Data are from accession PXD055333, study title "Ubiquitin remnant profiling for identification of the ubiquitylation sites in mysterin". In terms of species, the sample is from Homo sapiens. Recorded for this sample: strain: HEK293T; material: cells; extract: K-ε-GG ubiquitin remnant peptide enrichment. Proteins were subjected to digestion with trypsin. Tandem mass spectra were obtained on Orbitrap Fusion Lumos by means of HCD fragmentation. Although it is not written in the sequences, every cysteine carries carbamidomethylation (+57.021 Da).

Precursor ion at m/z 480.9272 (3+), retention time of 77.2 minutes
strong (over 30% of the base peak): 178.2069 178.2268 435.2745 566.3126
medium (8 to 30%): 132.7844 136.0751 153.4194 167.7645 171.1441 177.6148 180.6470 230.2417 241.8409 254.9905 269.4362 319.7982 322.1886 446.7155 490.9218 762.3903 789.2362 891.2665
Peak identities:
  322.1886 y2
  435.2745 y3
  566.3126 y4
  762.3903 b6
  136.0751 immonium Y
Proposed peptide: ADGIK(gg)YIMIFR (90%)
Mods: a diglycine remnant of ubiquitin on K5 | Calculated mass: 1439.7595 Da | Mass error: +0.2 ppm | Measured neutral mass: 1439.760 Da | Order not fixed by the main ion series: A1-Y6, F10-R11